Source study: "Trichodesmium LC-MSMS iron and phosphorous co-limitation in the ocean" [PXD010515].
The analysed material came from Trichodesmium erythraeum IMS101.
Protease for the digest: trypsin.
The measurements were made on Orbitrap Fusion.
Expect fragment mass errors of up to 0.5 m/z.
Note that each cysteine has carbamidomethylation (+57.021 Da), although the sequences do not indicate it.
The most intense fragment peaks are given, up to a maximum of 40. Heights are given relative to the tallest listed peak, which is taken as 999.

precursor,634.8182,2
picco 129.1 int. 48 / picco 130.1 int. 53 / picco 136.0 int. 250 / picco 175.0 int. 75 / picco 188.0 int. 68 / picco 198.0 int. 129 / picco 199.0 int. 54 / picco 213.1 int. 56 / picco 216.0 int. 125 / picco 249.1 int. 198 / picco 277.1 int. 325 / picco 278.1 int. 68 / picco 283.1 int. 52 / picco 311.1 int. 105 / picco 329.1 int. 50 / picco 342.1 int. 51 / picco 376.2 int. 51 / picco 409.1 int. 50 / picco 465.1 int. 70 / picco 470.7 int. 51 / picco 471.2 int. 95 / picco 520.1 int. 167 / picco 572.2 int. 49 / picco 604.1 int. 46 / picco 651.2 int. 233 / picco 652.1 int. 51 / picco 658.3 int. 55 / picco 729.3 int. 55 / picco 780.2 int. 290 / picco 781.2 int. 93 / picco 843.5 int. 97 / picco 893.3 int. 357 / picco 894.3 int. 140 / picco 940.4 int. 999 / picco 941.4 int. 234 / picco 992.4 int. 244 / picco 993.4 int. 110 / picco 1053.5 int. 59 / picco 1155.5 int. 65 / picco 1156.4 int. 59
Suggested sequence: IYVLEMGGGSSR (very high)
Modified residues: none; Elemental formula: C54H89N15O18S; Share of listed intensity explained: 52%; Taxon: Trichodesmium erythraeum; Residues whose order the peaks leave open: G7-S11
Ions assigned: imm. Y 136.0 | y(1)+ 175.0 | a(2)+ 249.1 | b(2)+ 277.1 | b(3)+ 376.2 | b(4)-H2O+ 471.2 | y(6)+ 520.1 | y(7)+ 651.2 | y(7)+ isotope 652.1 | y(8)+ 780.2 | y(8)+ isotope 781.2 | y(9)+ 893.3 | y(9)+ isotope 894.3 | y(10)+ 992.4 | y(10)+ isotope 993.4 | y(11)+ 1155.5 | y(11)+ isotope 1156.4